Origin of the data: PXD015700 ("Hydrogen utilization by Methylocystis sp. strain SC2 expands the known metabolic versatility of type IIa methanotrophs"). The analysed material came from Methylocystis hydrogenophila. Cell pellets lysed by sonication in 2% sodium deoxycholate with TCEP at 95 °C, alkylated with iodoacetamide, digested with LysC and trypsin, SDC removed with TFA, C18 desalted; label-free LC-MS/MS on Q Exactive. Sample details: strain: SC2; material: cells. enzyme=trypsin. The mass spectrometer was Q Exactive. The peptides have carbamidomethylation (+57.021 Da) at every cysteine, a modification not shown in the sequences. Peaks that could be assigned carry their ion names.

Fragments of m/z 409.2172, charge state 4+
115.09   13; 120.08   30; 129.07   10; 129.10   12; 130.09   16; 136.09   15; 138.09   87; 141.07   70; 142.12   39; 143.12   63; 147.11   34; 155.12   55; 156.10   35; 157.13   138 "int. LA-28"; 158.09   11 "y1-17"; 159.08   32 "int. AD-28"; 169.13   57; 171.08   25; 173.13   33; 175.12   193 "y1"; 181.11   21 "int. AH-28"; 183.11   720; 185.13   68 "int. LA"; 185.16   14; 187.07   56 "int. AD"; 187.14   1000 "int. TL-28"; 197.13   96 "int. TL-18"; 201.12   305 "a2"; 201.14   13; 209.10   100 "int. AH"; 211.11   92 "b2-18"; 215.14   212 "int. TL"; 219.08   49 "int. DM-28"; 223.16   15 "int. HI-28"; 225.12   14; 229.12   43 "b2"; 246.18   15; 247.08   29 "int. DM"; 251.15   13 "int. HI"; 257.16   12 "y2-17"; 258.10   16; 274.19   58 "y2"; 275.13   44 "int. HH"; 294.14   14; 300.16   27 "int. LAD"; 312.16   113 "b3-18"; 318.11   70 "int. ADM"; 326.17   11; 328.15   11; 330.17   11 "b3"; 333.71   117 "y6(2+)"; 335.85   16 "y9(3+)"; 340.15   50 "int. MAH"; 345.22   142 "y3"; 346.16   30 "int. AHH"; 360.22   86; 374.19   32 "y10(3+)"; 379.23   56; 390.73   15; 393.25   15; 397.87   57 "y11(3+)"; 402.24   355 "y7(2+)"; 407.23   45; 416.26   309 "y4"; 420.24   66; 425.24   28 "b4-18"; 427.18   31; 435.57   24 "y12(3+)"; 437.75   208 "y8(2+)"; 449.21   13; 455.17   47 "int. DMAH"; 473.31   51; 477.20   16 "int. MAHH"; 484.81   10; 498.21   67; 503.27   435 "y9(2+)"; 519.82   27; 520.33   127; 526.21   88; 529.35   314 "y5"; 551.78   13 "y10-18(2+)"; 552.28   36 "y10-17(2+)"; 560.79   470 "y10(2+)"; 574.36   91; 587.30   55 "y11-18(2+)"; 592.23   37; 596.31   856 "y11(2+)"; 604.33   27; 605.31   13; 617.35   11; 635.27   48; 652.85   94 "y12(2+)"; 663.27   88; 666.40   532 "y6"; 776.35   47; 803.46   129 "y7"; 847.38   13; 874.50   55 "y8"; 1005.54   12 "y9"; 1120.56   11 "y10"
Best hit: EVTLADMAHHIAAVR
Confidence in the match: 99%
Other contenders: none in contention
Mods: none
Formula: C70H116N22O21S
Theoretical neutral mass: 1632.8406 Da
Share of listed intensity explained: 74%
Backbone bonds with an ion: 13 of 14
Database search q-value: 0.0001
Source protein: 3-methyl-2-oxobutanoate hydroxymethyltransferase (panB, A0A3G8M6L0)
Measured neutral mass: 1632.840 Da